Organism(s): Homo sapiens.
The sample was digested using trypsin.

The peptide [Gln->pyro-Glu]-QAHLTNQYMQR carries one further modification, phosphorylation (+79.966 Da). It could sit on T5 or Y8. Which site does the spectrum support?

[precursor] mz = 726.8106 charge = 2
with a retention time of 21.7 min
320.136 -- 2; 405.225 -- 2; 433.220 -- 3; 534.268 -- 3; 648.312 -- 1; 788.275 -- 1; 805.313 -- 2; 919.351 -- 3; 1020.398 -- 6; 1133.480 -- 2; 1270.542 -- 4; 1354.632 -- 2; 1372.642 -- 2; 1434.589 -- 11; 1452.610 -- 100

The assignment to Y8 agrees with b5 at 534.268, y5 at 805.313 and y6 at 919.351, while the assignment to T5 does not. The site is Y8: [Gln->pyro-Glu]-QAHLTNQY[Phospho]MQR.

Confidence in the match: very strong
Assigned peaks:
320.136	b3
405.225	a4
433.220	b4
534.268	b5
648.312	b6
788.275	y5-NH3
805.313	y5
919.351	y6
1020.398	y7
1133.480	y8
1270.542	y9
1452.610	parent